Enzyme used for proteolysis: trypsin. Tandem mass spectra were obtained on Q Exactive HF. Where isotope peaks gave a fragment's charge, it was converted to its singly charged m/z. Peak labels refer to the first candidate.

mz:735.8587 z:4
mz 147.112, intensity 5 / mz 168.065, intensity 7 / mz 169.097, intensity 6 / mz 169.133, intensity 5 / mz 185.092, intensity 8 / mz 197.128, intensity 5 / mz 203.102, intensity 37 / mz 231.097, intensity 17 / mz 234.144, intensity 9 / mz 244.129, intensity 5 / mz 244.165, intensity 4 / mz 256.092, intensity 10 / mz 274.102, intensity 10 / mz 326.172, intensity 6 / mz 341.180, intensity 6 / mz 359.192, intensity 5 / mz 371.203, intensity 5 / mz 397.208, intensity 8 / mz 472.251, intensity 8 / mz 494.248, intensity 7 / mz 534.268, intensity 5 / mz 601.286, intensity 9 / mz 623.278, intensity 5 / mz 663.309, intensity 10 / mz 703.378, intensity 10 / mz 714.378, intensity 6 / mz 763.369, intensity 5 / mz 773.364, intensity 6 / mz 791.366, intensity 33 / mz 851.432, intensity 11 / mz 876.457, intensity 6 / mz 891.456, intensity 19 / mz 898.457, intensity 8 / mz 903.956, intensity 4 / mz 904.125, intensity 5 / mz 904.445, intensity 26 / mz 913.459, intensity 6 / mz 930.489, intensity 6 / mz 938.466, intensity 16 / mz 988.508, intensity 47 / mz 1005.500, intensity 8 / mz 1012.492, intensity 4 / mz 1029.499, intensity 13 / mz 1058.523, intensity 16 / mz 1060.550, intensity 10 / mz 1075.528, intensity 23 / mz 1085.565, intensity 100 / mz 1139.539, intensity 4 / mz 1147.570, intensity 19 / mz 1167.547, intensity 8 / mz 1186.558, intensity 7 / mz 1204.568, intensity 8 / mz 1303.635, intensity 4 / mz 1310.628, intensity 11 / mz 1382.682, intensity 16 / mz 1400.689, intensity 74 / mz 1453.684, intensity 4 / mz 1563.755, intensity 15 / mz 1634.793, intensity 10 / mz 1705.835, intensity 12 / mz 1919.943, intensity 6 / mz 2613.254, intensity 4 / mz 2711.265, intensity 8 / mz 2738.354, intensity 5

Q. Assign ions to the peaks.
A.
147.11: y1+
203.10: a2+
231.10: b2+
234.14: y2+
244.13: internal TAA
326.17: internal PVE
371.20: y3+
397.21: internal PALD
472.25: y4+
534.27: internal PALDH
601.29: y5+
663.31: internal PALDHE
714.38: y6+
773.36: y13-H2O++
851.43: y7+
938.47: y8+
1075.53: y9+
1186.56: y10-H2O+
1204.57: y10+
1303.64: y11+
1382.68: y12-H2O+
1400.69: y12+
1563.76: y13+
1634.79: y14+
1705.84: y15+
1919.94: y17+
2613.25: y23+

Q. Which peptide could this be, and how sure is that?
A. TEPALDHEQITAAYPVEHSHLETHSK
Reliability: 99%

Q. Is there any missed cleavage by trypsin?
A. None were missed.

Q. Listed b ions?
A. b2.

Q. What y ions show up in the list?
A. y1, y2, y3, y4, y5, y6, y7, y8, y9, y10, y11, y12, y13, y14, y15, y17 and y23.